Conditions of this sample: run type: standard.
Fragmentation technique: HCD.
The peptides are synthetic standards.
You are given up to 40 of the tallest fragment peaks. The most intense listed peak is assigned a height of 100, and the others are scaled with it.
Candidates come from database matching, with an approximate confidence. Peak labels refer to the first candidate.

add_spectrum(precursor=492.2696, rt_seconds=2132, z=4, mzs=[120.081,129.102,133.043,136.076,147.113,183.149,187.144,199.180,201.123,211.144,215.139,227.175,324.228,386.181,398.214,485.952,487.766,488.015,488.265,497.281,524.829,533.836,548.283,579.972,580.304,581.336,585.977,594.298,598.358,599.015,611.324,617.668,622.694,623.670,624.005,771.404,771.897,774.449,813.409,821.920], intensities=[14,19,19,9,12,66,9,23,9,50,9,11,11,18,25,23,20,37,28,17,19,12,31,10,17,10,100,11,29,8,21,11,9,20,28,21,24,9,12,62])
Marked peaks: 147.113 -> y1; 398.214 -> y3; 497.281 -> y4; 611.324 -> y5; 386.181 -> y6 2+; 821.920 -> y14 2+; 548.283 -> y14 3+; 585.977 -> y15 3+; 623.670 -> y16 3+; 211.144 -> b2; 324.228 -> b3; 533.836 -> b10 2+; 598.358 -> b11 2+; 129.102 -> y1-H2O; 594.298 -> y5-NH3; 813.409 -> y14-NH3 2+; 524.829 -> b10-H2O 2+; 183.149 -> a2; 487.766 -> parent-H2O 4+; 488.015 -> parent-NH3 4+; 187.144 -> int. LT-CO; 199.180 -> int. LL-CO; 215.139 -> int. LT; 227.175 -> int. LL; 133.043 -> imm C(cam); 488.265 -> parent-NH3 4+ M+1; 624.005 -> y16 3+ M+1
Putative peptide: PLLTGLRLTTEC[Carbamidomethyl]NVNHK - 0.99
Mods: carbamidomethylation on C12
Monoisotopic mass: 1965.0466 Da
Mass error: +1.4 ppm
Explained intensity: 80%
Bond coverage: 9 of 16
Measured neutral mass: 1965.049 Da
Residues whose order the peaks leave open: T4-T10, N15-H16